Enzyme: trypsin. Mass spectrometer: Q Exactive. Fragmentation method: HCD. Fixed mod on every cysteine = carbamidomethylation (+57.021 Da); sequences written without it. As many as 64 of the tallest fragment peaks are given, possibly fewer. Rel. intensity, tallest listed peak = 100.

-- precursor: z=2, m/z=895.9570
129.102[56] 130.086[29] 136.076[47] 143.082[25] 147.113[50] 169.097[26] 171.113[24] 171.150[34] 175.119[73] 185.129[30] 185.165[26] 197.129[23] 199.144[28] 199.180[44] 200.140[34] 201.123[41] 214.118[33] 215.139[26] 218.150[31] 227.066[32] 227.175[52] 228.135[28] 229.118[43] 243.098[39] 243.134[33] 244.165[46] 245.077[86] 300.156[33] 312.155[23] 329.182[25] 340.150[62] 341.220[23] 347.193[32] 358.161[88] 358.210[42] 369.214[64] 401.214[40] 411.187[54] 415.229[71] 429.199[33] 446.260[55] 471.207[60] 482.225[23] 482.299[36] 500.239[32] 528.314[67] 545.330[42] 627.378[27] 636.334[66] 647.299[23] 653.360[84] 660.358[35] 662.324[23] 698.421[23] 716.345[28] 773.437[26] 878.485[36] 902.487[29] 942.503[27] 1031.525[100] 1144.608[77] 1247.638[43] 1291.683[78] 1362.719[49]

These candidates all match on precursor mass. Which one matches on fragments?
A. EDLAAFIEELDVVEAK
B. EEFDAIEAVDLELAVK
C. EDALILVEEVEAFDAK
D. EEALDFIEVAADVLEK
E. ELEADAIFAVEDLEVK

Choice A (EDLAAFIEELDVVEAK). Matched b and y fragment ions: 17 for A, 1 for B, 5 for C, 1 for D and 3 for E.

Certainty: secure, 99%
Peak assignments: 147.113: y1 +K, 218.150: y2 +A, 347.193: y3 +E, 446.260: y4 +V, 545.330: y5 +V, 660.358: y6 +D, 773.437: y7 +L, 902.487: y8 +E, 1031.525: y9 +E, 1144.608: y10 +I, 1291.683: y11 +F, 1362.719: y12 +A, 245.077: b2 +ED, 358.161: b3 +L, 429.199: b4 +A, 500.239: b5 +A, 647.299: b6 +F, 129.102: y1-H2O, 130.086: y1-NH3, 200.140: y2-H2O, 201.123: y2-NH3, 329.182: y3-H2O, 227.066: b2-H2O, 340.150: b3-H2O, 411.187: b4-H2O, 482.225: b5-H2O, 143.082: internal AA, 171.150: internal VV-CO, 185.129: internal LA, 199.144: internal VV, 215.139: internal IE-CO, 229.118: internal DL, 243.134: internal IE, 300.156: internal DLA